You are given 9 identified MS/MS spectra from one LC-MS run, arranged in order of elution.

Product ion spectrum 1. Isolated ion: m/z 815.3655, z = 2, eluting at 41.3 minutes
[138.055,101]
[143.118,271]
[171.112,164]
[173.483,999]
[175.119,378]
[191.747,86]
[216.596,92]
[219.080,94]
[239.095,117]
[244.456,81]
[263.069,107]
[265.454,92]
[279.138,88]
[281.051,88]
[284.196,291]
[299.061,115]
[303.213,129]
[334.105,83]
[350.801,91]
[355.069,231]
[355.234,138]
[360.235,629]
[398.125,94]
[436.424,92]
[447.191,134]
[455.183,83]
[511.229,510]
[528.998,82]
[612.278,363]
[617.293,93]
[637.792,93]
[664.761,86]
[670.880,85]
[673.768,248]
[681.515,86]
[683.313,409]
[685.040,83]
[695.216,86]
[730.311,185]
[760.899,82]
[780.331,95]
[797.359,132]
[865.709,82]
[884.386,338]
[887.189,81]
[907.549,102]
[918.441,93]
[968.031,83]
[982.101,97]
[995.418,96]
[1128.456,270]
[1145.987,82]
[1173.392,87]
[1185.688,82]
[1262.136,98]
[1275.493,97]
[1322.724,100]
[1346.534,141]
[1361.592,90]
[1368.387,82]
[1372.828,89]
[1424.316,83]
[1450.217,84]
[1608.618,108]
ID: GILAM(ox)DESNATC(triox)GKR [0.90]
Theoretical neutral mass: 1628.7134 Da
Peak identities:
mz,ion
143.118,a2
171.112,b2
175.119,y1
219.080,int. AM(ox)
263.069,int. M(ox)D
284.196,b3
303.213,y2
334.105,int. AM(ox)D
355.234,b4
360.235,y3
447.191,int. LAM(ox)D
511.229,y4
612.278,y5
617.293,b6
664.761,y12-H2O 2+
673.768,y12 2+
683.313,y6
730.311,y13 2+
780.331,y7-NH3
797.359,y7
884.386,y8
995.418,y9-H2O
1128.456,y10
1275.493,y11
1346.534,y12

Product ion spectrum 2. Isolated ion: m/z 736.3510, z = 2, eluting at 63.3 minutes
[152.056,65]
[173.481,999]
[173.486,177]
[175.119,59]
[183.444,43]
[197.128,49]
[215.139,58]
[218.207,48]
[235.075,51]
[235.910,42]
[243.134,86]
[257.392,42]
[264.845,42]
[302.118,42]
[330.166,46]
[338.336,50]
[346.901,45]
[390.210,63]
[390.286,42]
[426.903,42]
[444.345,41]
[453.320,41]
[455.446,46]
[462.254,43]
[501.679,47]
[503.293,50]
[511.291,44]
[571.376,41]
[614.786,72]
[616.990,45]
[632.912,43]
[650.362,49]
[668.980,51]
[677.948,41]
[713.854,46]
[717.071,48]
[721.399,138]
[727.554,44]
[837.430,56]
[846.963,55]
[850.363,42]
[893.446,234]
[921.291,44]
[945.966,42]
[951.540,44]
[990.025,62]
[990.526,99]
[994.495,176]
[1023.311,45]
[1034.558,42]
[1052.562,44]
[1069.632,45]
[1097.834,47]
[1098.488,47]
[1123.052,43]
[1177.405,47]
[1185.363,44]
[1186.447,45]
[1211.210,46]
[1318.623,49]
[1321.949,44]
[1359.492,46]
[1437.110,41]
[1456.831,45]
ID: LESM(ox)TGDAFLNTR as its M+1 isotope [0.99]
Theoretical neutral mass: 1469.6820 Da
Peak identities:
mz,ion
175.119,y1
215.139,a2
243.134,b2
330.166,b3
390.210,y3
503.293,y4
614.786,y11 2+
650.362,y5
721.399,y6
893.446,y8
994.495,y9

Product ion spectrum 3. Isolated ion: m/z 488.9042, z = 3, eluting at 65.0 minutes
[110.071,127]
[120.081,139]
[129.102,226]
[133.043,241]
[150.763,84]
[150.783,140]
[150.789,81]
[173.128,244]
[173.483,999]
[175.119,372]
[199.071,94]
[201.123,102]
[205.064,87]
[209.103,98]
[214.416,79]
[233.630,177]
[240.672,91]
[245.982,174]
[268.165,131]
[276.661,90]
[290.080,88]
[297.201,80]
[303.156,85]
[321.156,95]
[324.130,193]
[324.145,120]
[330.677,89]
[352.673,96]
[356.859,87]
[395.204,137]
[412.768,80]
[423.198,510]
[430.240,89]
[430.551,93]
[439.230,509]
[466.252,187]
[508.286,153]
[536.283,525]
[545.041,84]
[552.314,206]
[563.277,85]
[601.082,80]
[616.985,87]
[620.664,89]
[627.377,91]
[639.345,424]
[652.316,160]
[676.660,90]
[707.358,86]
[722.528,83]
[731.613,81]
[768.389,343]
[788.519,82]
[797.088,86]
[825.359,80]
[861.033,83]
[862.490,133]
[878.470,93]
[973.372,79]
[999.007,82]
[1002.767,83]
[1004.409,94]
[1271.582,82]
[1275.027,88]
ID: HADVLC(cam)ESLTYR as its M+1 isotope [0.99]
Theoretical neutral mass: 1462.6875 Da
Peak identities:
mz,ion
110.071,H immonium
133.043,C(cam) immonium
175.119,y1
209.103,b2
276.661,y4 2+
321.156,y2-NH3
324.130,b3
395.204,a4
423.198,b4
439.230,y3
508.286,a5
536.283,b5
552.314,y4
639.345,y5
768.389,y6
825.359,b7
1271.582,b11-H2O

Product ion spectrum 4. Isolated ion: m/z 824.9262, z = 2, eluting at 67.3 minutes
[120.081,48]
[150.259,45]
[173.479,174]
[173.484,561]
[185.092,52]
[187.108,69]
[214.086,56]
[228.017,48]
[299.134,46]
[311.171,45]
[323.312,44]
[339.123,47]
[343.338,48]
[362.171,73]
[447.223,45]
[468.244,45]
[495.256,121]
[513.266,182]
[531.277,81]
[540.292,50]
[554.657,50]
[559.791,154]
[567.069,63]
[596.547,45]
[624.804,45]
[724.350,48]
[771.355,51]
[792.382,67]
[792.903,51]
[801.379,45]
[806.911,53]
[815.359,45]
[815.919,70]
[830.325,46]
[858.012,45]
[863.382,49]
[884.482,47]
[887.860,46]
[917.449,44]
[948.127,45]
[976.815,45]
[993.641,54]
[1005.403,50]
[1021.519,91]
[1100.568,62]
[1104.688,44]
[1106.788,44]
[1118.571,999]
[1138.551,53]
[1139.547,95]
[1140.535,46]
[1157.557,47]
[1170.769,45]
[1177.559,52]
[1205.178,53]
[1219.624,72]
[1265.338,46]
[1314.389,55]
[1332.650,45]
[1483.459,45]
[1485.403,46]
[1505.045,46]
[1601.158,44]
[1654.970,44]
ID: LSQTTPPVTFTEAEK [0.85]
Theoretical neutral mass: 1647.8356 Da
Peak identities:
mz,ion
120.081,F immonium
311.171,b3-H2O
513.266,b5-H2O
531.277,b5
559.791,y10 2+
724.350,y6
815.919,prec-H2O 2+
1021.519,y9
1100.568,y10-H2O
1118.571,y10
1219.624,y11

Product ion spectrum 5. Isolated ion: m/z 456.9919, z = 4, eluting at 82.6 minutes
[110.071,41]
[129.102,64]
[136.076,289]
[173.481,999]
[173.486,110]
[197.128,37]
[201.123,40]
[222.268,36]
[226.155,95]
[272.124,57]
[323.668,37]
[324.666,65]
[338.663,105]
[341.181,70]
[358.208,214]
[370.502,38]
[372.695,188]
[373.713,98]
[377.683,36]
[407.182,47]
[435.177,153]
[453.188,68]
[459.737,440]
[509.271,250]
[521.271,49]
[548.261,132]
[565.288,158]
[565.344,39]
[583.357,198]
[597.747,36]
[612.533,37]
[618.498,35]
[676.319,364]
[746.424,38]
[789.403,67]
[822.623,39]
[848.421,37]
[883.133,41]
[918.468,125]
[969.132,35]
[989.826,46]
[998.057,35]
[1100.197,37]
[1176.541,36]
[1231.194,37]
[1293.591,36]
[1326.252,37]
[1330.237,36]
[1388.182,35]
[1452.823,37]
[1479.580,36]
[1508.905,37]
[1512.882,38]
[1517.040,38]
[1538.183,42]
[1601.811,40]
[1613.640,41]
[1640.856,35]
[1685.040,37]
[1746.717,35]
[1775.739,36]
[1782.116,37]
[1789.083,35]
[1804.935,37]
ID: EWHLQLVGDYPKPNK as its M+1 isotope [0.90]
Theoretical neutral mass: 1822.9366 Da
Peak identities:
mz,ion
110.071,H immonium
129.102,y1-H2O
136.076,Y immonium
226.155,int. PK
272.124,int. VGD
338.663,b5-H2O 2+
341.181,y3-NH3
358.208,y3
373.713,y6 2+
435.177,b3-H2O
453.188,b3
459.737,y8 2+
509.271,y9 2+
548.261,b4-H2O
565.288,int. WHLQ
583.357,y5
676.319,b5-H2O
746.424,y6
789.403,b6-H2O
918.468,y8

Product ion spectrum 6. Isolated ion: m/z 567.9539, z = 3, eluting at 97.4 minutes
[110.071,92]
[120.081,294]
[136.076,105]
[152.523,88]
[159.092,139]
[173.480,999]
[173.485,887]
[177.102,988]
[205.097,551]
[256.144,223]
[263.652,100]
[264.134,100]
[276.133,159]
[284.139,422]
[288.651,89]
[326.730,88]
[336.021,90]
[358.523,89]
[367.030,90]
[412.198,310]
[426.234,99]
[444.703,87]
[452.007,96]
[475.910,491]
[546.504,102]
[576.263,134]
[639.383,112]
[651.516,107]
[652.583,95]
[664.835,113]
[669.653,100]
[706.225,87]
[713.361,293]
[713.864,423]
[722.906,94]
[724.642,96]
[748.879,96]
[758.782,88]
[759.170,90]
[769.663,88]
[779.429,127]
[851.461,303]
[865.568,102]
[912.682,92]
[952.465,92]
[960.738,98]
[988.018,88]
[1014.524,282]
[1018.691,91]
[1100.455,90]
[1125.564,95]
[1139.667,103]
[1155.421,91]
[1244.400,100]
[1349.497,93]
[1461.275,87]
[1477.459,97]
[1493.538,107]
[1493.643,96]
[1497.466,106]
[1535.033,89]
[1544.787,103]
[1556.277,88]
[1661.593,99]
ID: GFAPWQYPDIHEKL as its M+1 isotope [0.99]
Theoretical neutral mass: 1699.8358 Da
Peak identities:
mz,ion
110.071,H immonium
120.081,F immonium
136.076,Y immonium
159.092,W immonium
177.102,a2
205.097,b2
263.652,y4 2+
276.133,b3
412.198,int. PWQ
426.234,y7 2+
475.910,y11 3+
639.383,y5
664.835,y10 2+
713.361,y11 2+
713.864,y11 2+ M+1
748.879,y12 2+
851.461,y7
1014.524,y8
1125.564,y9-NH3

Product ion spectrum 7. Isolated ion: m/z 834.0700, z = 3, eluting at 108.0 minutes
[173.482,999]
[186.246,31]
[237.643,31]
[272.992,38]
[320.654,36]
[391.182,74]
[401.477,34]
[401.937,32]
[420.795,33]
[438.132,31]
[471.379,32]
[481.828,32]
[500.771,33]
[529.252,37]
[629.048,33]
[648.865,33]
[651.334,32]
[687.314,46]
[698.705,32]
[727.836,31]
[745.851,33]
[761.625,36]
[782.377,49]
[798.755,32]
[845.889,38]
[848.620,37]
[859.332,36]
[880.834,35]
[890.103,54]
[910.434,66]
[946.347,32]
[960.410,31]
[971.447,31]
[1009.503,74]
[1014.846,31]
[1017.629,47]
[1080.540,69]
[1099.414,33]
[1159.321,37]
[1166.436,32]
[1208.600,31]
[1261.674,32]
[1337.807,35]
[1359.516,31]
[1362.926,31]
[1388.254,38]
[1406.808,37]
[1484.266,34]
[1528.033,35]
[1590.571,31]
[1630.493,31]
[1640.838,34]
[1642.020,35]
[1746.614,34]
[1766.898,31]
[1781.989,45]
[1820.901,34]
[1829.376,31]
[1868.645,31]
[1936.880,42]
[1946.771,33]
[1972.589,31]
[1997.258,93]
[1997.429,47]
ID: AAGTM(ox)TGVLSAANEQAVQMFIDEK as its M+2 isotope [0.90]
Theoretical neutral mass: 2497.1829 Da
Peak identities:
mz,ion
391.182,y3
651.334,y5
687.314,b8-H2O
782.377,y6
910.434,y7
1009.503,y8
1080.540,y9
1208.600,y10

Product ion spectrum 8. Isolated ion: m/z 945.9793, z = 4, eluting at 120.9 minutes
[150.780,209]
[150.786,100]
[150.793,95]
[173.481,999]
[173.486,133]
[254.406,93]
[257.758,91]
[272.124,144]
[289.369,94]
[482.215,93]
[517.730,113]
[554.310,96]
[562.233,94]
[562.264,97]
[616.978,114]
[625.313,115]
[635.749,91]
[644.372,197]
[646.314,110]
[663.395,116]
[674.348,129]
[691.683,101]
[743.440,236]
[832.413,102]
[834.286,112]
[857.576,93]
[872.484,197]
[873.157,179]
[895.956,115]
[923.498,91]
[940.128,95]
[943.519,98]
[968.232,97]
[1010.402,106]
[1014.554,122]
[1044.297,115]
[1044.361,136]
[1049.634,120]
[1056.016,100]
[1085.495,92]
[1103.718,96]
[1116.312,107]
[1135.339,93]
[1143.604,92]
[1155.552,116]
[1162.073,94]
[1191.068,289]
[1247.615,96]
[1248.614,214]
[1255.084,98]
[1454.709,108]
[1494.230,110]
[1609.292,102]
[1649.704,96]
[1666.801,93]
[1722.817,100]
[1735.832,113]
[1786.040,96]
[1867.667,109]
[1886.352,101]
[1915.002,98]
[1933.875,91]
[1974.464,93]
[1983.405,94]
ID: ATGEPVDLHSLAGVPAADAAHEEAALAAEAAEVDAALRV as its M+2 isotope [0.90]
Theoretical neutral mass: 3777.8810 Da
Peak identities:
mz,ion
272.124,int. EAA
644.372,y6
674.348,b14 2+
743.440,y7
872.484,y8
943.519,y9
1014.554,y10
1143.604,y11
1155.552,b24 2+
1191.068,b25 2+
1247.615,b26 2+
1248.614,b13

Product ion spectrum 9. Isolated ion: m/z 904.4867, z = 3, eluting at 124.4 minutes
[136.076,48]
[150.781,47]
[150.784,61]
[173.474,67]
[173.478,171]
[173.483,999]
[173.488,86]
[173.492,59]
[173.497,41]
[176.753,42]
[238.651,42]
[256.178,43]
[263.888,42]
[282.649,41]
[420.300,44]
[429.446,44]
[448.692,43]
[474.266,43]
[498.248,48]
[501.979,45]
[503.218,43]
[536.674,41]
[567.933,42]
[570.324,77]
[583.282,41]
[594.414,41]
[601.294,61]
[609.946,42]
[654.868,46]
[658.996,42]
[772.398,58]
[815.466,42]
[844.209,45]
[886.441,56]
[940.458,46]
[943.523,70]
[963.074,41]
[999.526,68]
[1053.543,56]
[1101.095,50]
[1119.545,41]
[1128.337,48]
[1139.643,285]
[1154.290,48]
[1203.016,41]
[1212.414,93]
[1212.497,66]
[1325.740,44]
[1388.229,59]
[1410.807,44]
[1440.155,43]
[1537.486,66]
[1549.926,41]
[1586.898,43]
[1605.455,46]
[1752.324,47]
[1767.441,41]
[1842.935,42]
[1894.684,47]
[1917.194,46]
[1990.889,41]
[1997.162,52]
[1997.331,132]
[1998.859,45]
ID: VSNSNVLPFVDNVSVPVQEIVEGIR as its M+1 isotope [0.90]
Theoretical neutral mass: 2709.4337 Da
Peak identities:
mz,ion
474.266,y4
570.324,y10 2+
583.282,b6-H2O
601.294,b6
654.868,y12-NH3 2+
815.466,y7
943.523,y8
1139.643,y10
1325.740,y12

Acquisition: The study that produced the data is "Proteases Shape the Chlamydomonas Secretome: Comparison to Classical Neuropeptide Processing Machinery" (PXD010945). Material from Chlamydomonas reinhardtii was analysed. Proteins were subjected to digestion with trypsin. Fragmentation: HCD; instrument: Orbitrap Fusion.